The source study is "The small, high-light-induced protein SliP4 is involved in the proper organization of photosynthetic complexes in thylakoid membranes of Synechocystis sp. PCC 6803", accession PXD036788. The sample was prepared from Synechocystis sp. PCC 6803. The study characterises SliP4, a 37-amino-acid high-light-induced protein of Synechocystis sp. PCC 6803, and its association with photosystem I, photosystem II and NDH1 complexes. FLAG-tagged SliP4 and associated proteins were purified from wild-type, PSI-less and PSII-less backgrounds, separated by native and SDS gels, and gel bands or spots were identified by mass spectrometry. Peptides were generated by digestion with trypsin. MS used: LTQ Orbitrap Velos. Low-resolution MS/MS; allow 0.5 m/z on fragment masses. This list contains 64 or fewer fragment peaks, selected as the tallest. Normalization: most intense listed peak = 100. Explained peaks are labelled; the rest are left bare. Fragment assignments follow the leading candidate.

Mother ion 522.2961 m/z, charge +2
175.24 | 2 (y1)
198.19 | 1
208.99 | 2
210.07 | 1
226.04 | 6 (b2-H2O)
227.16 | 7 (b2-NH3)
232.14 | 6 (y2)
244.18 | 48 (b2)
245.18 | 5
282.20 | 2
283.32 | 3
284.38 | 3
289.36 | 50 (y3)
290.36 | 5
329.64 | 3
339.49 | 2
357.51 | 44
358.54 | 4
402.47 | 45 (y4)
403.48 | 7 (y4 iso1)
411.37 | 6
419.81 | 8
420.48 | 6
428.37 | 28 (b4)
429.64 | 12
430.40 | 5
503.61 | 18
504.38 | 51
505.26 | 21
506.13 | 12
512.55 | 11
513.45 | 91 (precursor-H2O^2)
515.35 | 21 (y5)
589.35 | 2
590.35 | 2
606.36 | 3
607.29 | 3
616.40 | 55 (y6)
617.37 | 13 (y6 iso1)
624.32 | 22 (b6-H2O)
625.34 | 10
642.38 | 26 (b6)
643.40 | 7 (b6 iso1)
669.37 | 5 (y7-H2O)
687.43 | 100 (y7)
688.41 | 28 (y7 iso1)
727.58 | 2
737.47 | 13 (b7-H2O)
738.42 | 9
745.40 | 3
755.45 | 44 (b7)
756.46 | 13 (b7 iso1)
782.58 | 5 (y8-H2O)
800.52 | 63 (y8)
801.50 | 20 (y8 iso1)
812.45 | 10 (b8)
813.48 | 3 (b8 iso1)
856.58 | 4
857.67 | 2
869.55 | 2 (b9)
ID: DQIATLLGGR
Probability correct: 99%
Mods: none | Elemental formula: C44H78N14O15 | Calculated mass: 1042.5771 Da | Error: +0.5 ppm | Share of listed intensity explained: 74% | Measured neutral mass: 1042.578 Da | Order taken from the database: D1-Q2